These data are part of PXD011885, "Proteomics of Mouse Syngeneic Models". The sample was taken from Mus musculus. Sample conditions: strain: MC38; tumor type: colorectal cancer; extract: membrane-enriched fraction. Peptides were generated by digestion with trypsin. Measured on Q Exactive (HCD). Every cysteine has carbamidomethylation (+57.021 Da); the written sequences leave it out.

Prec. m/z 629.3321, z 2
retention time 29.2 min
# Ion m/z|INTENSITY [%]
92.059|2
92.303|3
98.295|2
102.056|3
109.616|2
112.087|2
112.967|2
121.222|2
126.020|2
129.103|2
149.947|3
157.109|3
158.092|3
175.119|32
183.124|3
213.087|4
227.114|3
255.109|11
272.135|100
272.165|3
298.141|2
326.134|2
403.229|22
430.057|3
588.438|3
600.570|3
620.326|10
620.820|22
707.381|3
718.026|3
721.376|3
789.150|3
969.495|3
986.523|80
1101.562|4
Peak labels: 175.119: y1 | 986.523: y10 | 1101.562: y11 | 272.135: b2 | 157.109: y1-H2O | 158.092: y1-NH3 | 969.495: y10-NH3 | 255.109: b2-NH3 | 620.326: p-H2O^2 | 620.820: p-NH3^2 | 112.087: imm(R-NH3)
Peptide: RDAGRGGVAWGR 90%
Modifications: none | Elemental formula: C52H84N22O15 | Calculated mass: 1256.6487 Da | Bond coverage: 3 of 11 | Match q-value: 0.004 | Neutral mass: 1256.650 Da | Residues the ladder does not order: A3-G11